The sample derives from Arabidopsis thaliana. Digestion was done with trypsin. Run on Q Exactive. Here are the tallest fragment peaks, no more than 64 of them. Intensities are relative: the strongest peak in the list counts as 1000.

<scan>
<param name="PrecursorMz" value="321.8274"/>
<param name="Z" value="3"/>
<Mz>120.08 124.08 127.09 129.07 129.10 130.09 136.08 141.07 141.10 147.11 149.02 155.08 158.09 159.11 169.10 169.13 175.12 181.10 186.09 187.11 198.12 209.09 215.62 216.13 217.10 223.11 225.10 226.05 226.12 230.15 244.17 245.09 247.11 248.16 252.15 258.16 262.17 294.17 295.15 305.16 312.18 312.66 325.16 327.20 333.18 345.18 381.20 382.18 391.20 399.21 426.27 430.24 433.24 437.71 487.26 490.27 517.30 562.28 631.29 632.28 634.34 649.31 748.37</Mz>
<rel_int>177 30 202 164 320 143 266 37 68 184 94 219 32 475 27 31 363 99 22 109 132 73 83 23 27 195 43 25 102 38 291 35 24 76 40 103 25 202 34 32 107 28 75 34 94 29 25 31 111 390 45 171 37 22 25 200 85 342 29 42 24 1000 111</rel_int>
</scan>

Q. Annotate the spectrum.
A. 129.07 b2, 136.08 immonium Y, 158.09 y1-NH3, 175.12 y1, 295.15 y2-NH3, 312.18 y2, 325.16 y5²⁺, 381.20 y3-H2O, 382.18 y3-NH3, 399.21 y3, 437.71 y8-H2O²⁺, 562.28 y4, 631.29 y5-H2O, 632.28 y5-NH3, 649.31 y5, 748.37 y6

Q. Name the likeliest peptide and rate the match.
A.
#1 AGSVSYSHR [firm, 99%]

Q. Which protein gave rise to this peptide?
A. Aspartyl aminopeptidase-like protein (Q8LF32), residues 136 to 144; number of other genes with the same peptide: 1.